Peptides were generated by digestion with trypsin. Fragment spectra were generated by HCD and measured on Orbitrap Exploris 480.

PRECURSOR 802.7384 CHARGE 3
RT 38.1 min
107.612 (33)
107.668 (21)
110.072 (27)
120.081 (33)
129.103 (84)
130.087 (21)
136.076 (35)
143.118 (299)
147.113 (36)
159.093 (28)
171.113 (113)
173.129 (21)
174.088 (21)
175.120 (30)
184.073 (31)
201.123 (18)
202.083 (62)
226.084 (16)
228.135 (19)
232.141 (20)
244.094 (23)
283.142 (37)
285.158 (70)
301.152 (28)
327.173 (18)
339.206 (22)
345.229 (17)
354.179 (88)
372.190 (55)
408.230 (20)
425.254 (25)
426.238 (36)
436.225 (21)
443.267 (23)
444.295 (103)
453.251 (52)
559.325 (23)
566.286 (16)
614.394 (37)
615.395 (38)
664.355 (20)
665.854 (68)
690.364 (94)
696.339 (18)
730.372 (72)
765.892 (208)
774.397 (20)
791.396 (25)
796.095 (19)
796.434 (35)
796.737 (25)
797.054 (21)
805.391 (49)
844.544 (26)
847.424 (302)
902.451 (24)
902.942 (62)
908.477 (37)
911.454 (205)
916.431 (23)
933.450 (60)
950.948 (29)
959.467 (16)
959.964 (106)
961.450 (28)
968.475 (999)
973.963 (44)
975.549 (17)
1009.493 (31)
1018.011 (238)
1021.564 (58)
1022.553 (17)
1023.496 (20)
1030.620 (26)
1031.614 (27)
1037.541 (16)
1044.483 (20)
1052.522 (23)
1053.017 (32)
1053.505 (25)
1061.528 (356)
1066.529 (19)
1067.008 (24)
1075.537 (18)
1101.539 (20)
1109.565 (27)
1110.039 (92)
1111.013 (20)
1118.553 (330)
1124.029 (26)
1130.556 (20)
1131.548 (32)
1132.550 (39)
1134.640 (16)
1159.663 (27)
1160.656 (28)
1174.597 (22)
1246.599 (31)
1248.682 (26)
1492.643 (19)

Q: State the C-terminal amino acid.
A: Arginine, written R.

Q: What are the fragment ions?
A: {"175.120": "y1 +R", "232.141": "y2 +G", "345.229": "y3 +L", "444.295": "y4 +V", "559.325": "y5 +D", "690.364": "y6 +M", "805.391": "y7 +D", "933.450": "y8 +Q", "1174.597": "y10 +LQ", "665.854": "y11++ +R", "730.372": "y12++ +E", "765.892": "y13++ +A", "847.424": "y14++ +Y", "911.454": "y15++ +Q", "968.475": "y16++ +N", "1018.011": "y17++ +V", "1061.528": "y18++ +S", "1118.553": "y19++ +N", "171.113": "b2 +GI", "285.158": "b3 +N", "372.190": "b4 +S", "916.431": "y8-NH3", "1044.483": "y9-NH3", "902.451": "y15-H2O++", "902.942": "y15-NH3++", "959.467": "y16-H2O++", "959.964": "y16-NH3++", "1009.493": "y17-NH3++", "1052.522": "y18-H2O++", "1053.017": "y18-NH3++", "1110.039": "y19-NH3++", "354.179": "b4-H2O", "453.251": "b5-H2O", "696.339": "b7-NH3", "143.118": "a2", "796.737": "precursor-H2O+++", "174.088": "int. NS-CO", "184.073": "int. NS-H2O", "202.083": "int. NS", "228.135": "int. IN", "244.094": "int. QD", "283.142": "int. NSV-H2O", "301.152": "int. NSV", "136.076": "imm. Y"}

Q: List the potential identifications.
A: GINSVNQYAERLQQDMDVLGR (very high)

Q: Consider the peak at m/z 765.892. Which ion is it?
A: The peak at m/z 765.892 is y13++: the last 13 residues (AERLQQDMDVLGR), charge 2+.